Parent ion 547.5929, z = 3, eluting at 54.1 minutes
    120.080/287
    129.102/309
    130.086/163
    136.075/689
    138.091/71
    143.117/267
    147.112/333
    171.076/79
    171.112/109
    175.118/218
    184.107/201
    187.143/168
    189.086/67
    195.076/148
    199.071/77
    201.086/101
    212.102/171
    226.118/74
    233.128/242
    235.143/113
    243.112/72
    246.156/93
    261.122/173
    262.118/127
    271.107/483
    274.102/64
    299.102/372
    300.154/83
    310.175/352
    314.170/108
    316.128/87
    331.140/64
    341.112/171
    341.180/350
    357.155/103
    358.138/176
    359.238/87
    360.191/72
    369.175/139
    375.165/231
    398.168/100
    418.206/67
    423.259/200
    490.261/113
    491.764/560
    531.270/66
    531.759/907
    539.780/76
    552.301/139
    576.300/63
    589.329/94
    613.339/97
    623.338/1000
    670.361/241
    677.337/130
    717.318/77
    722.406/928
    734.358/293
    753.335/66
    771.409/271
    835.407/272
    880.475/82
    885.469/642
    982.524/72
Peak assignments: 175.118 = y1, 246.156 = y2, 359.238 = y3, 677.337 = y6, 734.358 = y7, 835.407 = y8, 418.206 = y8^2+, 274.102 = b3, 613.339 = y6-64, 670.361 = y7-64, 771.409 = y8-64, 199.071 = b2-18, 369.175 = b4-18, 717.318 = b7-18, 189.086 = a2, 120.080 = F immonium
Likeliest peptide: ESGIFNSATGGNM(+15.99)LAR [90%]
Molecular formula: C67H109N21O25S
Share of listed intensity explained: 18%
From protein: Uncharacterized protein (NVIE_000990, A0A060HFY0)
Residues: 156-171
Measured neutral mass: 1639.757 Da

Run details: The material is from Nitrososphaera viennensis EN76. Experimental condition: strain: EN76; material: membrane protein complex (ammonia monooxygenase band); treatment: DSSO cross-linking; medium: freshwater medium with ammonium chloride and pyruvate, continuous culture; extract: DDM membrane extract, BN-PAGE band 7. Proteolytic enzyme: trypsin. These are HCD spectra acquired on Q Exactive HF.